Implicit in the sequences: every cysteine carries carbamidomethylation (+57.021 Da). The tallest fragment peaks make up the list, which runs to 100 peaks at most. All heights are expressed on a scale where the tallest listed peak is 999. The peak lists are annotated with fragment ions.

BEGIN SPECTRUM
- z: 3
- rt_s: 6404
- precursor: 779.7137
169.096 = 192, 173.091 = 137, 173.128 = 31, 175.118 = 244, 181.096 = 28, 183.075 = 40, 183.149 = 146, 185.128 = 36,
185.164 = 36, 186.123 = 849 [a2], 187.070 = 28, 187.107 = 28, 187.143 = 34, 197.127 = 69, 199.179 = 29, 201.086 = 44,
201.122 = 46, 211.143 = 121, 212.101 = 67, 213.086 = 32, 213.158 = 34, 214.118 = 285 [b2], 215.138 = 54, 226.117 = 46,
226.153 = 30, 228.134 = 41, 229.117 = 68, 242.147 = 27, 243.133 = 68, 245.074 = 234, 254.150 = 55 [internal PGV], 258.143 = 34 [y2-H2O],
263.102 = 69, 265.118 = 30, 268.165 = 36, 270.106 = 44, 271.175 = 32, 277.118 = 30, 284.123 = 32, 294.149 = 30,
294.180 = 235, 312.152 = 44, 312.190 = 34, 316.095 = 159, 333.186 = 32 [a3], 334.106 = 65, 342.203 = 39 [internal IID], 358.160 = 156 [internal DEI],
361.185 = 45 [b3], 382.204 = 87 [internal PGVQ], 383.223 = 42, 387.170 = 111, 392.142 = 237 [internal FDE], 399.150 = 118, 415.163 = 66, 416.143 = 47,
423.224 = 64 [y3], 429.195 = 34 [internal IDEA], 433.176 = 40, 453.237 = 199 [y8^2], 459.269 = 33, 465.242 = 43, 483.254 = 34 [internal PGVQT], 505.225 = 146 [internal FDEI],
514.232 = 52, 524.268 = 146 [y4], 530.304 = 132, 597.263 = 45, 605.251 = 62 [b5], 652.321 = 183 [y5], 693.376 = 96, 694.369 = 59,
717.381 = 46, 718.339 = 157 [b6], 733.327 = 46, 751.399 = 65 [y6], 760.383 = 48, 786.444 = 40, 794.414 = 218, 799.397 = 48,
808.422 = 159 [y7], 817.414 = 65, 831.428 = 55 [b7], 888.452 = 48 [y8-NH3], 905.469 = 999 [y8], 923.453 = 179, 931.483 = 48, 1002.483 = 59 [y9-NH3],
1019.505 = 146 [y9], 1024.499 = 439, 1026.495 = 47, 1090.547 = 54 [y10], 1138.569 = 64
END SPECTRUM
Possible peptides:
1. NVFDEIIDEATANPGVQTFEK	99%
Modifications: none; Mass error: +0.9 ppm; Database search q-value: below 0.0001; Protein's organism: Phaeocystis antarctica; Order not shown by the fragments: N1-V2, D4-E5, D8-T11, F19-K21

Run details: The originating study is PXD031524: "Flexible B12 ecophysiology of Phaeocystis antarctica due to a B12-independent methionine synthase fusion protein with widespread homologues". Species: Phaeocystis antarctica. Protease used: trypsin. Acquired on Q Exactive.